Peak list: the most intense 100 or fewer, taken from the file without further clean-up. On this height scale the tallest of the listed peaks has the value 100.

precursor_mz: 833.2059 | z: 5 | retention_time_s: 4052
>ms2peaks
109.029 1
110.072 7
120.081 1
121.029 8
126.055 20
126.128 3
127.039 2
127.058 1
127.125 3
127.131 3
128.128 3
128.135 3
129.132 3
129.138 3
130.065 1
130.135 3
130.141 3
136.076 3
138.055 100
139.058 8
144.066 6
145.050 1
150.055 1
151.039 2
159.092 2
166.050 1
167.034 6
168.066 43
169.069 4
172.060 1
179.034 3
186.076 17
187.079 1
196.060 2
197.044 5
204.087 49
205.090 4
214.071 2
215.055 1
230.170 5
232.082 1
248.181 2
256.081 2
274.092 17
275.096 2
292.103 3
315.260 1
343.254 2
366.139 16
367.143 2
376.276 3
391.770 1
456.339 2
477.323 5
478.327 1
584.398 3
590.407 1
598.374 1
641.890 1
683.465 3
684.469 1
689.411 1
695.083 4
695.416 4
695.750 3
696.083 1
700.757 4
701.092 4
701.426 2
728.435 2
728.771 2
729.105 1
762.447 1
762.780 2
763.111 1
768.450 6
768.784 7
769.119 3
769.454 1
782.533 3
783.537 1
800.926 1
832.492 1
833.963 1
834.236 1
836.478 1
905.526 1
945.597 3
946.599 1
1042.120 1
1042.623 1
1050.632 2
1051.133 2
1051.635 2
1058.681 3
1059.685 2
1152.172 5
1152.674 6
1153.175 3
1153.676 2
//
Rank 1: (tmt)-LLQVVYLHSNNITK(tmt), glycosylated (about 2061 Da of glycan, composition uncertain), taking the precursor as the M+1 isotope peak
ID confidence: very likely, 90%
Close rivals: n/a
Precursor neutral mass: 4160.993 Da
Labelled peaks: y(1)+ at 376.276; y(2)+ at 477.323; y(3)+ at 590.407; b(1)+ at 343.254; b(2)+ at 456.339; b(3)+ at 584.398; b(4)+ at 683.465; b(5)+ at 782.533; b(6)+ at 945.597; b(7)+ at 1058.681; b(8)++ at 598.374; b(9)++ at 641.890; HexNAc fragment at 138.055; HexNAc fragment at 144.066; HexNAc-2H2O at 168.066; HexNAc-H2O at 186.076; HexNAc at 204.087; HexHexNAc at 366.139; Y0+++ at 700.757; Y1+++ at 768.450; Y0++ at 1050.632; Y1++ at 1152.172; imm(H) at 110.072; imm(Y) at 136.076; cleaved tag at 230.170; reporter at 126.128; reporter at 127.125; reporter at 127.131; reporter at 128.128; reporter at 128.135; reporter at 129.132; reporter at 129.138; reporter at 130.135; reporter at 130.141; HexNAc fragment M+1 at 139.058; HexNAc-2H2O M+1 at 169.069; HexNAc-H2O M+1 at 187.079; HexNAc M+1 at 205.090; HexHexNAc M+1 at 367.143; y(2)+ M+1 at 478.327; b(4)+ M+1 at 684.469; Y0+++ M+1 at 701.092; Y0+++ M+2 at 701.426; Y1+++ M+1 at 768.784; Y1+++ M+2 at 769.119; Y1+++ M+3 at 769.454; b(5)+ M+1 at 783.537; b(6)+ M+1 at 946.599; Y0++ M+1 at 1051.133; Y0++ M+2 at 1051.635; b(7)+ M+1 at 1059.685; Y1++ M+1 at 1152.674; Y1++ M+2 at 1153.175; Y1++ M+3 at 1153.676

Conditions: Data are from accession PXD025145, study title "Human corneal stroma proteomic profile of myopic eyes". The sample was taken from Homo sapiens. The sample: run type: fraction series; material: corneal stroma tissue (surgical lenticule); clinical group: myopia; tmt channels: low myopia (3 pools) and high myopia (3 pools); fraction: fraction 14. The enzyme used for digestion was trypsin. Note that the data were acquired on Q Exactive with HCD fragmentation.